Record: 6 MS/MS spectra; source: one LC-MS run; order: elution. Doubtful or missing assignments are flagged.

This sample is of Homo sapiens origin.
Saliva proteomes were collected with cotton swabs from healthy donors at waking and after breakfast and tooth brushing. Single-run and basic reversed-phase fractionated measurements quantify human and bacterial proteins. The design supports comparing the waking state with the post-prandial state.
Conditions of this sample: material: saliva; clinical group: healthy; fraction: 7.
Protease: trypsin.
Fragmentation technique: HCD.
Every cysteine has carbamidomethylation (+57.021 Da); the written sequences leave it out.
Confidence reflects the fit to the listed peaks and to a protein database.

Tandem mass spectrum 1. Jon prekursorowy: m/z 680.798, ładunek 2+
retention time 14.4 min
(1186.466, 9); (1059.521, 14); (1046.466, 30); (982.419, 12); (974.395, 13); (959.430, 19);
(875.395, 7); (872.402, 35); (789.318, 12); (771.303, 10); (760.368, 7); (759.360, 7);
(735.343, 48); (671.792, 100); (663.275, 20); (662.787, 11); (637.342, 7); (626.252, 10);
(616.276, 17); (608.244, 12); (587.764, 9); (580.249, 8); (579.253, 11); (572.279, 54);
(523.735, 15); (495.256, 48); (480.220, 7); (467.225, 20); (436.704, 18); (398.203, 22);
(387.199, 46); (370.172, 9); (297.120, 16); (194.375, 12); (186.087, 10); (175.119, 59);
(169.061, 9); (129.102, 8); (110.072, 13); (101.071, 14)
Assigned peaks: {"y1 +R": 175.119, "y3 +PD": 387.199, "y5 +GQ": 572.279, "y6 +Y": 735.343, "y7 +H": 872.402, "y7(2+)": 436.704, "y8 +S": 959.430, "y8(2+)": 480.220, "y9 +S": 1046.466, "y9(2+)": 523.735, "y10(2+) +Q": 587.764, "y11(2+) +G": 616.276, "b6": 626.252, "b7 +Y": 789.318, "b9 +GQ": 974.395, "b11 +PD": 1186.466, "y3-NH3": 370.172, "y10-NH3(2+)": 579.253, "b2-H2O": 169.061, "b3-H2O": 297.120, "b6-H2O": 608.244, "b7-H2O": 771.303, "precursor-H2O(2+)": 671.792, "internal GQ": 186.087, "imm(Q)": 101.071, "imm(H)": 110.072}
ID: Q(deam)GQSSHYGQPDR
Estimated probability: 0.99
Taxon: Homo sapiens

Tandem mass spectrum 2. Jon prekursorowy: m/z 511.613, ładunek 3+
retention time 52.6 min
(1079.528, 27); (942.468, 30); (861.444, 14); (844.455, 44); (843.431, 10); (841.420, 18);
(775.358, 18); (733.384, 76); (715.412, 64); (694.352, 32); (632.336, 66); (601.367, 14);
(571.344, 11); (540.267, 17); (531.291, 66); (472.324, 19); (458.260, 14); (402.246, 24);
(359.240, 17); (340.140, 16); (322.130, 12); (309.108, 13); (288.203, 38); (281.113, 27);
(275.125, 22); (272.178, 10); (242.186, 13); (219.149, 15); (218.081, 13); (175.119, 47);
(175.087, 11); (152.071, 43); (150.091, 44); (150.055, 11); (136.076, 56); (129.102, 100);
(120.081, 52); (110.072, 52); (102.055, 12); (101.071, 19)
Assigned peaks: {"y1 +R": 175.119, "y2 +L": 288.203, "y3 +N": 402.246, "y4 +E": 531.291, "y5 +T": 632.336, "y6 +T": 733.384, "y7 +Q": 861.444, "b2 +LK": 242.186, "b4 +N(deam)T": 458.260, "b5 +L": 571.344, "y7-H2O": 843.431, "imm(Q)": 101.071, "imm(E)": 102.055}
ID: LKN(deam)TLTQTTENLR
Estimated probability: 0.99
Taxon: Homo sapiens

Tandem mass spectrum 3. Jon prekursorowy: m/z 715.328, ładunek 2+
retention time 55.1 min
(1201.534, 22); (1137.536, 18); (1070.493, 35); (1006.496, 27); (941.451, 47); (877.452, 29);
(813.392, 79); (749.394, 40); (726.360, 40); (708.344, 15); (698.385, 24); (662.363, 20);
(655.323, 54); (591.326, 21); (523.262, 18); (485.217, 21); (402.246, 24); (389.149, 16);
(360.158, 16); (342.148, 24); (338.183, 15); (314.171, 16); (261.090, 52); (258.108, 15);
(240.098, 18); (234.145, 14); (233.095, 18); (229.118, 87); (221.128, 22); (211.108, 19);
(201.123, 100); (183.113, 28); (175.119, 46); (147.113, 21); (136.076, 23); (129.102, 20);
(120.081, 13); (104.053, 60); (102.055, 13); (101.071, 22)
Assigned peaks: {"y1 +R": 175.119, "y2 +Y": 338.183, "y3 +M(ox)": 485.217, "y5 +GI": 655.323, "y6 +A": 726.360, "y7 +S": 813.392, "y8 +Q": 941.451, "y9 +E": 1070.493, "y10 +M": 1201.534, "b2 +EV": 229.118, "b3 +M": 360.158, "y5-CH4SO": 591.326, "y6-CH4SO": 662.363, "y7-CH4SO": 749.394, "y8-CH4SO": 877.452, "y9-CH4SO": 1006.496, "y10-CH4SO": 1137.536, "b2-H2O": 211.108, "b3-H2O": 342.148, "a1": 102.055, "a2": 201.123, "internal ME-CO": 233.095, "internal EQ-H2O": 240.098, "internal EQ": 258.108, "internal ME": 261.090, "internal MEQ": 389.149, "imm(Q)": 101.071, "imm(M)": 104.053, "imm(Y)": 136.076}
ID: EVMEQSAGIM(ox)YR
Estimated probability: 0.99
Taxon: Homo sapiens

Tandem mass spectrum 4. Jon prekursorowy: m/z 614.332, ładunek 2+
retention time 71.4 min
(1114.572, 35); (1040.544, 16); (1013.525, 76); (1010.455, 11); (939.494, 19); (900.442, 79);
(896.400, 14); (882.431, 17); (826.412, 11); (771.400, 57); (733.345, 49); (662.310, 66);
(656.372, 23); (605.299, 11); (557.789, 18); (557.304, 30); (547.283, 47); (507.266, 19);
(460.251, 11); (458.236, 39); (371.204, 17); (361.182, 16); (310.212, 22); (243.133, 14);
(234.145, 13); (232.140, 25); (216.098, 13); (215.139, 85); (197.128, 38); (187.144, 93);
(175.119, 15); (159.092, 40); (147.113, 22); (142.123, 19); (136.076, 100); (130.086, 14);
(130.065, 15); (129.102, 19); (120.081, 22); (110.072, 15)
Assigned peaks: {"y1 +K": 147.113, "y2 +S": 234.145, "y3 +H": 371.204, "y4 +S": 458.236, "y5 +V": 557.304, "y6 +V": 656.372, "y7 +D": 771.400, "y8 +Q(deam)": 900.442, "y9 +L": 1013.525, "y9(2+)": 507.266, "y10 +T": 1114.572, "y10(2+)": 557.789, "b2 +IT": 215.139, "y1-H2O": 129.102, "y1-NH3": 130.086, "y8-H2O": 882.431, "b2-H2O": 197.128, "b3-H2O": 310.212, "a2": 187.144, "internal LQ(deam)": 243.133, "imm(H)": 110.072}
ID: ITLQ(deam)DVVSHSK
Estimated probability: 0.99
Taxon: Homo sapiens

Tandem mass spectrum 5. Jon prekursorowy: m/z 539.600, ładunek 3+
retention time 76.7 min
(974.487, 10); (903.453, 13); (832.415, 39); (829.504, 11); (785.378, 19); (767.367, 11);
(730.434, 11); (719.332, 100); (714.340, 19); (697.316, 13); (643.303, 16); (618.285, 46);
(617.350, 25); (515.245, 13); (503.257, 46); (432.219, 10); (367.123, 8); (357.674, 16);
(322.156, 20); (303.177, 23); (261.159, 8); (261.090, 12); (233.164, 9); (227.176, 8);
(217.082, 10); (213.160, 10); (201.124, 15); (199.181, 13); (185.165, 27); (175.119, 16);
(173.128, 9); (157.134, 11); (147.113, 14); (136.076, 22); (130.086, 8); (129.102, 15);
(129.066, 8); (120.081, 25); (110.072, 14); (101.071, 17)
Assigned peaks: {"y1 +R": 175.119, "y2 +Q": 303.177, "y3 +E": 432.219, "y4 +A": 503.257, "y5 +D": 618.285, "y6 +T": 719.332, "y7 +I": 832.415, "y8 +A": 903.453, "y9 +A": 974.487, "b5": 515.245, "b6 +Q": 643.303, "b7 +A": 714.340, "b8 +A": 785.378, "b7-NH3": 697.316, "b8-H2O": 767.367, "a1": 101.071, "internal SL-CO": 173.128, "internal SL": 201.124, "internal TD": 217.082}
ID: QN(deam)ASLQAAITDAEQR
Estimated probability: 0.90
Taxon: Homo sapiens

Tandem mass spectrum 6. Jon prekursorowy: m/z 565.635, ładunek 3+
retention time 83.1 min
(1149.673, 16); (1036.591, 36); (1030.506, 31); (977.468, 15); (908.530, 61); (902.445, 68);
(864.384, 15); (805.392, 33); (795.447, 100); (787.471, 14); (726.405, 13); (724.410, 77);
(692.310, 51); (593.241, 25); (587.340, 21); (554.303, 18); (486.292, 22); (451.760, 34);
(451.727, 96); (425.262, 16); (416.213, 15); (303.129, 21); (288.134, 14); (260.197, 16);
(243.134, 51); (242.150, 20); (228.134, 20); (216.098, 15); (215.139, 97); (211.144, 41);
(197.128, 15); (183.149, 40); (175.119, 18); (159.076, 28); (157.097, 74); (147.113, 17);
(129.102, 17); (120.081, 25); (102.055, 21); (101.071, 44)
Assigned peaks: {"y1 +R": 175.119, "y3 +HL": 425.262, "y4 +E": 554.303, "y6 +GL": 724.410, "y7 +A": 795.447, "y8 +I": 908.530, "y9 +Q": 1036.591, "y10 +L": 1149.673, "y13(2+) +SSQ": 726.405, "b2 +LE": 243.134, "a2": 215.139, "internal IAG": 242.150, "internal SSQ": 303.129, "internal SSQL": 416.213, "imm(Q)": 101.071, "imm(E)": 102.055}
ID: LESSQLQIAGLEHLR selected as M+1
Estimated probability: 0.80
Close rivals: LESSQ(deam)LQIAGLEHLR (confidence 0.10)
Taxon: Homo sapiens